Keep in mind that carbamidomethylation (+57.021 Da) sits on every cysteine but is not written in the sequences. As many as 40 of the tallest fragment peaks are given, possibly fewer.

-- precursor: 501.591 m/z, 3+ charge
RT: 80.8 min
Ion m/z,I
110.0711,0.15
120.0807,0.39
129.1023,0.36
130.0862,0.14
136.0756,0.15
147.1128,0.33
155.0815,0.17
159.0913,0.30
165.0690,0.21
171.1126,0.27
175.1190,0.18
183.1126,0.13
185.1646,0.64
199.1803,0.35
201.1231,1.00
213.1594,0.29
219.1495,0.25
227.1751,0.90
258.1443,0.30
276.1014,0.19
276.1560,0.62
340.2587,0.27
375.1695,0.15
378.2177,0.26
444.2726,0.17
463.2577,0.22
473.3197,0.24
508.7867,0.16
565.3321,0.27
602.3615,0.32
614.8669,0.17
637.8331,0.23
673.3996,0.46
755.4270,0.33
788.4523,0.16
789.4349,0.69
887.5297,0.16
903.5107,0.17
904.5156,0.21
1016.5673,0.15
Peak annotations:
- y1 +K, 147.1128
- y7, 788.4523
- y8²⁺ +H, 463.2577
- y10²⁺ +WY, 637.8331
- y1-H2O, 129.1023
- y1-NH3, 130.0862
- a2, 201.1231
- immonium H, 110.0711
- immonium Y, 136.0756
- immonium W, 159.0913
Best candidate: DLWYHQEIATVK
Confidence: 0.90
Lower-ranked matches: n/a
Modified residues: none; Elemental formula: C70H103N17O20; Bond coverage: 4 of 11; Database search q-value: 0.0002; Neutral mass: 1501.751 Da; Residues whose order the peaks leave open: D1-L2, W3-Y4, Q6-V11
Apparently also in the isolation window: M[+15.9949]QVIETLAEGLKR, 3+, precursor 501.94. Ions: y1 175.1190, b2 276.1014, b3 375.1695, y4 473.3197, y5 602.3615, y6 673.3996, y8 887.5297, y9 1016.5673

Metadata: Proteins were digested with trypsin. Fragmentation by HCD; spectra measured on Orbitrap Exploris 480.